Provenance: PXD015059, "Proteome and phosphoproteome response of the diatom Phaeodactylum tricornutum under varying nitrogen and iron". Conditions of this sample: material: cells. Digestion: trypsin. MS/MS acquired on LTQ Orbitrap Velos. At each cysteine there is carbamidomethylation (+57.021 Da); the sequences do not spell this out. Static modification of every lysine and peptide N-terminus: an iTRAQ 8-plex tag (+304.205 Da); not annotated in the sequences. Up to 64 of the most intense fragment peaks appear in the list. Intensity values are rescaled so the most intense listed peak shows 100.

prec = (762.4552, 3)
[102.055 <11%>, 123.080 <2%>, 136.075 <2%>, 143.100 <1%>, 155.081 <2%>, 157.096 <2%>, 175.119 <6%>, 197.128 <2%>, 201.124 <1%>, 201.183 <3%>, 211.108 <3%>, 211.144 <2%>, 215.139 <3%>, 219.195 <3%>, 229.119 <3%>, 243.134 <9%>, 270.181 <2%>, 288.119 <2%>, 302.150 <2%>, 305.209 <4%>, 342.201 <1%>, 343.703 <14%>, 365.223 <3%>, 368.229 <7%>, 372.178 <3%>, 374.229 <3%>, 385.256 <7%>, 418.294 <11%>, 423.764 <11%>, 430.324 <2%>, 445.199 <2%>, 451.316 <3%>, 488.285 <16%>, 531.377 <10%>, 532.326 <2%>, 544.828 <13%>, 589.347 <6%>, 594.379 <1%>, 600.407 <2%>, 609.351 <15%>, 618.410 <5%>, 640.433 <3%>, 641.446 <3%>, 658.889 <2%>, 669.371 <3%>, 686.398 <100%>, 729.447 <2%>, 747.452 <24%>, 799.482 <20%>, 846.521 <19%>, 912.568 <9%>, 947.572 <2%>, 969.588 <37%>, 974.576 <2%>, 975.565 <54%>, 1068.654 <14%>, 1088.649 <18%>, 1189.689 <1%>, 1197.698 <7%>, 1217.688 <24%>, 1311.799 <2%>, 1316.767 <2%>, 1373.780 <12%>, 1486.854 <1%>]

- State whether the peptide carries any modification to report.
  No, there is none to report.

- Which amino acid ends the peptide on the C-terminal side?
  R = arginine.

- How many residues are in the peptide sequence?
  Peptide length = 18 residues.

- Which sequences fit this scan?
  LLSEVELEVGLLPGFPIR, probability 99%

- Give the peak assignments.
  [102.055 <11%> immonium E, 123.080 <2%> n/a, 136.075 <2%> n/a, 143.100 <1%> n/a, 155.081 <2%> int. PG, 157.096 <2%> int. VG, 175.119 <6%> y1, 197.128 <2%> n/a, 201.124 <1%> int. LS, 201.183 <3%> n/a, 211.108 <3%> int. EV-H2O, 211.144 <2%> int. LP, 215.139 <3%> int. EL-CO, 219.195 <3%> n/a, 229.119 <3%> int. EV, 243.134 <9%> int. EL, 270.181 <2%> int. VGL, 288.119 <2%> n/a, 302.150 <2%> int. PGF, 305.209 <4%> n/a, 342.201 <1%> int. VEL, 343.703 <14%> y6 2+, 365.223 <3%> n/a, 368.229 <7%> y3-NH3, 372.178 <3%> int. ELE, 374.229 <3%> n/a, 385.256 <7%> y3, 418.294 <11%> b1, 423.764 <11%> n/a, 430.324 <2%> n/a, 445.199 <2%> n/a, 451.316 <3%> n/a, 488.285 <16%> n/a, 531.377 <10%> b2, 532.326 <2%> y4, 544.828 <13%> n/a, 589.347 <6%> y5, 594.379 <1%> n/a, 600.407 <2%> b3-H2O, 609.351 <15%> n/a, 618.410 <5%> b3, 640.433 <3%> n/a, 641.446 <3%> n/a, 658.889 <2%> n/a, 669.371 <3%> y6-NH3, 686.398 <100%> y6, 729.447 <2%> b4-H2O, 747.452 <24%> b4, 799.482 <20%> y7, 846.521 <19%> b5, 912.568 <9%> y8, 947.572 <2%> a6, 969.588 <37%> y9, 974.576 <2%> n/a, 975.565 <54%> b6, 1068.654 <14%> y10, 1088.649 <18%> b7, 1189.689 <1%> a8, 1197.698 <7%> y11, 1217.688 <24%> b8, 1311.799 <2%> n/a, 1316.767 <2%> b9, 1373.780 <12%> b10, 1486.854 <1%> b11]

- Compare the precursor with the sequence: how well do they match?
  The error is +3.9 ppm relative to the theoretical m/z of 762.4523.

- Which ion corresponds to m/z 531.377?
  The ion b2 gives the peak at m/z 531.377; it corresponds to the first 2 residues (LL), charge 1+.

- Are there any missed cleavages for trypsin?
  There are none.

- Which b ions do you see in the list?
  b1, b2, b3, b4, b5, b6, b7, b8, b9, b10 and b11.